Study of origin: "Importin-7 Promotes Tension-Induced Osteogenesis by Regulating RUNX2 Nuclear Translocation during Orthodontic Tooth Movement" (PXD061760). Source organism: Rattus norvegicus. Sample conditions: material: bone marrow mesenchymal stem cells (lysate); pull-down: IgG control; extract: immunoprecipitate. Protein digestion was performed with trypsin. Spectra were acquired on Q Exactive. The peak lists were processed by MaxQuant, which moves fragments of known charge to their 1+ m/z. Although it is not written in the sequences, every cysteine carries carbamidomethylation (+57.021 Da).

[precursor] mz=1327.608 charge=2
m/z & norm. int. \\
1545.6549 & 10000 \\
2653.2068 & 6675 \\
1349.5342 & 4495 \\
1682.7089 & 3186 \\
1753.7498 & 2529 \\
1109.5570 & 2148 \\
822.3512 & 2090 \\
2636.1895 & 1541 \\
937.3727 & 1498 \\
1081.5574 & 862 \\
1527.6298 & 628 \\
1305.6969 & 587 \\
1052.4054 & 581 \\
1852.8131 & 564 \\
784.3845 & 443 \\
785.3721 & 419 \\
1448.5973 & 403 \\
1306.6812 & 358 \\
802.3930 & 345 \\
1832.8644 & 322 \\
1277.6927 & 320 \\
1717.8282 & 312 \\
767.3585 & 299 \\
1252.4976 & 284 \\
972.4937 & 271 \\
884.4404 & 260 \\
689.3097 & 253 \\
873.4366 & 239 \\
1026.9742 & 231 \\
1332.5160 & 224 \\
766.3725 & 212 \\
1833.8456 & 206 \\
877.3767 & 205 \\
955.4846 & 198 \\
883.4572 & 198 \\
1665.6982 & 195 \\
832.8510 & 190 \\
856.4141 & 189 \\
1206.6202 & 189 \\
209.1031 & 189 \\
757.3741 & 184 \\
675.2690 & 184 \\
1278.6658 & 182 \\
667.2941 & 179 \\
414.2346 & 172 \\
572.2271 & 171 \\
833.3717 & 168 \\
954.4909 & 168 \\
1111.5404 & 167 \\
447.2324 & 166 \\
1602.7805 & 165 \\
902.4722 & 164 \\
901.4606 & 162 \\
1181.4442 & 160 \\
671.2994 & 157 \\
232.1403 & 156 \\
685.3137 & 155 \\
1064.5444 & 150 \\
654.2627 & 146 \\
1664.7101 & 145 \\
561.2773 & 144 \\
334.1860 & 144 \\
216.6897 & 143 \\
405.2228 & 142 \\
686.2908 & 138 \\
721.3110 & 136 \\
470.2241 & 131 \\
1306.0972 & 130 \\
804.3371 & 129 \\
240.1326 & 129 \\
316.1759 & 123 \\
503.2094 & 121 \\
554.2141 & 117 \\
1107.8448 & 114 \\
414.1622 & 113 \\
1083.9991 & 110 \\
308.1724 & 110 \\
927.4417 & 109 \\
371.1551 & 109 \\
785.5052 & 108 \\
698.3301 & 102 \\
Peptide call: VSATENSLVAHPVPAEDDTCNSQGR, almost certain
Share of listed intensity explained: 74%
Cleavages seen: 18 of 24
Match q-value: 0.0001
Protein match: LIM domain and actin-binding protein 1 (Lima1, F1LR10)
Residues: 323-347
Taxon: Rattus norvegicus
Neutral mass: 2653.201 Da
Order taken from the database: V1-E5, S22-Q23, G24-R25
Peaks accounted for: 1545.6549 -> y14 | 1349.5342 -> y12 | 1682.7089 -> y15 | 1753.7498 -> y16 | 1109.5570 -> b11 | 822.3512 -> y7 | 937.3727 -> y8 | 1081.5574 -> a11 | 1527.6298 -> y14-H2O | 1305.6969 -> b13 | 1052.4054 -> y9 | 1852.8131 -> y17 | 784.3845 -> b8-H2O | 785.3721 -> b8-NH3 | 1448.5973 -> y13 | 802.3930 -> b8 | 1832.8644 -> b18 | 1717.8282 -> b17 | 1252.4976 -> y11 | 972.4937 -> b10 | 884.4404 -> b9-NH3 | 689.3097 -> b7 | 1026.9742 -> y19^2 | 1332.5160 -> y12-NH3 | 877.3767 -> y16^2 | 955.4846 -> b10-NH3 | 883.4572 -> b9-H2O | 1665.6982 -> y15-NH3 | 832.8510 -> y15-H2O^2 | 1206.6202 -> b12 | 209.1031 -> AH internal | 675.2690 -> y12^2 | 414.2346 -> NSLV internal | 954.4909 -> b10-H2O | 447.2324 -> y4 | 1602.7805 -> b16 | 901.4606 -> b9 | 1181.4442 -> y10 | 671.2994 -> b7-H2O | 232.1403 -> y2 | 1664.7101 -> y15-H2O | 561.2773 -> y5 | 334.1860 -> HPV internal | 405.2228 -> VAHP internal | 721.3110 -> y6 | 470.2241 -> b5-H2O | 804.3371 -> y7-H2O | 240.1326 -> b3-H2O | 1083.9991 -> y20^2 | 308.1724 -> VAH internal